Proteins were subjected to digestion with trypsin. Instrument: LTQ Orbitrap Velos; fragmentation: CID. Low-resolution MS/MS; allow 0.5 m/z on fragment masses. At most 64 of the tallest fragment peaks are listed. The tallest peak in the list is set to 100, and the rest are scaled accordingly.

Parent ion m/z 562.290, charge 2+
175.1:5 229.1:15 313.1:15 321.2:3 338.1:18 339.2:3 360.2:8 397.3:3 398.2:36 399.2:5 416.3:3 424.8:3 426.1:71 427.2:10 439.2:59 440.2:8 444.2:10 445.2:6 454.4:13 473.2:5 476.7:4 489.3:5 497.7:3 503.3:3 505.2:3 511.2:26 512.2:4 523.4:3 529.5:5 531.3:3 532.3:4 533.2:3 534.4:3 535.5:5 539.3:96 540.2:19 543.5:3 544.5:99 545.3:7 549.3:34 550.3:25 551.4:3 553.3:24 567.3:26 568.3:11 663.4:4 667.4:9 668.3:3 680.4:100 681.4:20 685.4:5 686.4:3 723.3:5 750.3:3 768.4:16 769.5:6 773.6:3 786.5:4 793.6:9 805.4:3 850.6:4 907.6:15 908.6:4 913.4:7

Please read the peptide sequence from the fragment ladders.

A precursor at m/z 562.290 with charge 2+ means a neutral mass of 1122.565 Da.

The y ions, taken from the C-terminus, build up from water plus a proton (19.018):
y1 175.1: +156.1 = R
y2 338.1: +163.0 = Y
y3 439.2: +101.1 = T
y4 567.3: +128.1 = K/Q
y5 680.4: +113.1 = L/I
y6 793.6: +113.2 = L/I
y7 850.6: +57.0 = G
y8 907.6: +57.0 = G
Gap between the last y ion and the whole peptide (MH+): 216.0 = possibly C + L/I, or D + T, or E + S

Take a proton (1.007) as the start and read the b series from the N-terminus:
b 444.2: +443.2 = a gap that this step does not resolve
b 685.4: +241.2 = possibly K/Q + L/I
b 786.5: +101.1 = T
From: last b ion; to: whole peptide (MH+ - H2O); difference: 319.1 = possibly R + Y

These steps get as far as (216.0 Da)GGLL(K/Q)TYR, leaving the gaps open. L = Leu or Ile.

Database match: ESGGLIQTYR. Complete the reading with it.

The gap of 216.0 is ES, calculated 216.075.
Total: 1122.567 Da calculated, 1122.565 Da from the precursor.

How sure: 99%
Marked peaks: 175.1 is y1; 313.1 is b4-18; 321.2 is y2-17; 338.1 is y2; 397.3 is y6^2+; 416.3 is a5; 426.1 is y7^2+ or b5-18; 439.2 is y3; 440.2 is y3 iso1; 444.2 is b5; 454.4 is y8^2+; 539.3 is b6-18; 540.2 is b6-18 iso1; 549.3 is y4-18; 553.3 is precursor-18^2+; 567.3 is y4; 568.3 is y4 iso1; 663.4 is y5-17; 667.4 is b7-18; 680.4 is y5; 681.4 is y5 iso1; 685.4 is b7; 686.4 is b7 iso1; 768.4 is b8-18; 786.5 is b8; 793.6 is y6; 850.6 is y7; 907.6 is y8; 908.6 is y8 iso1